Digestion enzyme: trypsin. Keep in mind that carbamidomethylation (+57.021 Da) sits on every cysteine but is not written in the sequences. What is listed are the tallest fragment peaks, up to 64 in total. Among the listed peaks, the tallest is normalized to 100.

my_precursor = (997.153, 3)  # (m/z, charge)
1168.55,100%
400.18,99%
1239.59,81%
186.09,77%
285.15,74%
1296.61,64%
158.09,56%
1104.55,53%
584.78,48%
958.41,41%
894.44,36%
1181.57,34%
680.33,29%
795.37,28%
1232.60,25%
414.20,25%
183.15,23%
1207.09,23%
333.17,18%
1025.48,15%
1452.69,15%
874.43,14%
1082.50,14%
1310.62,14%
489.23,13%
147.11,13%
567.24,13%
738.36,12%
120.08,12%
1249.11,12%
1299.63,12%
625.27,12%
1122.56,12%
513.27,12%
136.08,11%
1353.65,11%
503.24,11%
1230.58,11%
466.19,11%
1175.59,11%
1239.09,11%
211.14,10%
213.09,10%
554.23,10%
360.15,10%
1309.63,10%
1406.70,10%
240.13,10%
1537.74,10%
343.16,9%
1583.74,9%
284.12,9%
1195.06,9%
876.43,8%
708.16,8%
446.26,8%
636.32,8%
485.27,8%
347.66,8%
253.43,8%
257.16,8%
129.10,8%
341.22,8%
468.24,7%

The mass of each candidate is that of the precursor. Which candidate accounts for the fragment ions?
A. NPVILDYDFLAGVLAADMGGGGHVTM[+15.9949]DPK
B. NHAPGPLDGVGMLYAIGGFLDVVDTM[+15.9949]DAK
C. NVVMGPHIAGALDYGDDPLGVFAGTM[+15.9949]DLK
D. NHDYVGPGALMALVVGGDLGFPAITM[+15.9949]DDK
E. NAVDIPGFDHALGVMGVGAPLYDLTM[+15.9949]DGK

E, sequence NAVDIPGFDHALGVMGVGAPLYDLTM[+15.9949]DGK.

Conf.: confident, 99%
Labelled peaks: 147.11 is y1 +K; 466.19 is y4 +M[+15.9949]DG; 567.24 is y5 +T; 284.12 is y5 2+; 680.33 is y6 +L; 958.41 is y8 +YD; 1168.55 is y10 +PL; 584.78 is y10 2+; 1239.59 is y11 +A; 1296.61 is y12 +G; 1452.69 is y14 +GV; 1583.74 is y15 +M; 1239.09 is y24 2+; 186.09 is b2 +NA; 285.15 is b3 +V; 400.18 is b4 +D; 513.27 is b5 +I; 1406.70 is b14; 1537.74 is b15 +M; 129.10 is y1-H2O; 503.24 is y5-CH4SO; 1104.55 is y10-CH4SO; 1175.59 is y11-CH4SO; 1207.09 is y24-CH4SO 2+; 1230.58 is y24-NH3 2+; 1232.60 is b12-H2O; 158.09 is a2; 257.16 is a3; 485.27 is a5; 183.15 is int IP-CO; 211.14 is int IP; 341.22 is int ALGV; 489.23 is int PLYD; 554.23 is int PGFDH; 625.27 is int PGFDHA; 120.08 is imm F; 136.08 is imm Y